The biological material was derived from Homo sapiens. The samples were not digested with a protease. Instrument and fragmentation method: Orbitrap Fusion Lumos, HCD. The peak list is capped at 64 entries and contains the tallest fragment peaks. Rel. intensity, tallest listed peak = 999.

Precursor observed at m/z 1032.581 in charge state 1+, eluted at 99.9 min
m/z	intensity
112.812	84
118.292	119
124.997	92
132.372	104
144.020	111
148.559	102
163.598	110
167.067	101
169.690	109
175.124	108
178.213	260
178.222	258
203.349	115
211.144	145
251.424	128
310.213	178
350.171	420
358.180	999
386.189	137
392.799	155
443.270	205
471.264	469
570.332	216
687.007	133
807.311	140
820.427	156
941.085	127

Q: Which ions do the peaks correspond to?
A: 310.213 -> b3; 350.171 -> y3; 570.332 -> b5; 820.427 -> y7

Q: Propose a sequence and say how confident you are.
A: VLPLM(ox)LPSF
Conf.: 90%
Competing matches: PYPLVLMSI (prob. 10%)
Another sequence also explains some of the peaks.

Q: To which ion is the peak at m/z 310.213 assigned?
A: The ion b3 gives the peak at m/z 310.213; it corresponds to the first 3 residues (VLP), charge 1+.

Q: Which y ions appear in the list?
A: y3 and y7.

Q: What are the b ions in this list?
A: b3 and b5.